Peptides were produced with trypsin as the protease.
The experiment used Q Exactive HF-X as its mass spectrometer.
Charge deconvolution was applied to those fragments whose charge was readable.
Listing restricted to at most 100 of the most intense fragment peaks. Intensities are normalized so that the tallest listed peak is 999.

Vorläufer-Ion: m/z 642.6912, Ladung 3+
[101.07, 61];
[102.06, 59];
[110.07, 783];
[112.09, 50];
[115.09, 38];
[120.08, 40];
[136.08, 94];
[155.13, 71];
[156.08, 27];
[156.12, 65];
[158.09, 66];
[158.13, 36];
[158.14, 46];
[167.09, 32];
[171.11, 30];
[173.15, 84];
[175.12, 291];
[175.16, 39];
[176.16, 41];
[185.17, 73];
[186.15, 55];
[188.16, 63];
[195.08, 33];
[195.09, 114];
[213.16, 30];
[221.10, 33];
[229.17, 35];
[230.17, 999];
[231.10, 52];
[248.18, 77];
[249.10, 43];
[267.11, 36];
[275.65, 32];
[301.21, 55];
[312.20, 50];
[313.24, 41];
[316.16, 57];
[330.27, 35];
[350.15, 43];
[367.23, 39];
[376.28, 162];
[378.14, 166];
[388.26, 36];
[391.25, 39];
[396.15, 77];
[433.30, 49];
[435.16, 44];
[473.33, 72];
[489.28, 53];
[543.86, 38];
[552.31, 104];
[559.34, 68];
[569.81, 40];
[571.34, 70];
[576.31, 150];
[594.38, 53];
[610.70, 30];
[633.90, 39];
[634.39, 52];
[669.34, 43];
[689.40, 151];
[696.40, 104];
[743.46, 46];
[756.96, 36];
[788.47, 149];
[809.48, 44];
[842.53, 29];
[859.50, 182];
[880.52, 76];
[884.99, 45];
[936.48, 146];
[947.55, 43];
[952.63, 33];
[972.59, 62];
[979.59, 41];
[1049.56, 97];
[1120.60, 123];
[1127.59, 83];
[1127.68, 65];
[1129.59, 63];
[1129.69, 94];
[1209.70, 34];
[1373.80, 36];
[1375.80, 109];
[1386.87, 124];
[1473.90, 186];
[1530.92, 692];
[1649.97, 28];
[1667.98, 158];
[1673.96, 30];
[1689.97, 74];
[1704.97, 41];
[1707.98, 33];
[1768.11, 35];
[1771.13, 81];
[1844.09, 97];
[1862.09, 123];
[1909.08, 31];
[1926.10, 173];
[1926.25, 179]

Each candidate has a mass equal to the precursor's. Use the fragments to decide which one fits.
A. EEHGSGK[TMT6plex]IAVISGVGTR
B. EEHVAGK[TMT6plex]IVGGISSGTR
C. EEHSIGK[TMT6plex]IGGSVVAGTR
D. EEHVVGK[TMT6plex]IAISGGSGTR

A, sequence EEHGSGK[TMT6plex]IAVISGVGTR. b and y ions matched in the spectrum: 13 for A, 4 for B, 5 for C and 4 for D.

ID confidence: 99%
Peaks accounted for: 175.12: y1; 489.28: y5; 576.31: y6; 689.40: y7; 788.47: y8; 859.50: y9; 972.59: y10; 1386.87: y12; 1473.90: y13; 1530.92: y14; 1667.98: y15; 396.15: b3; 569.81: b9(2+); 158.09: y1-NH3; 316.16: y3-NH3; 756.96: y14-H2O(2+); 1649.97: y15-H2O; 378.14: b3-H2O; 435.16: b4-H2O; 936.48: b7-H2O; 1049.56: b8-H2O; 1120.60: b9-H2O; 102.06: a1; 231.10: a2; 167.09: HG-CO internal; 171.11: AV internal; 185.17: VI-CO internal; 195.09: HG internal; 213.16: VI internal; 249.10: EH-H2O internal; 267.11: EH internal; 559.34: GSGK[TMT6plex] internal; 110.07: imm(H); 112.09: imm(R-NH3); 230.17: cleaved tag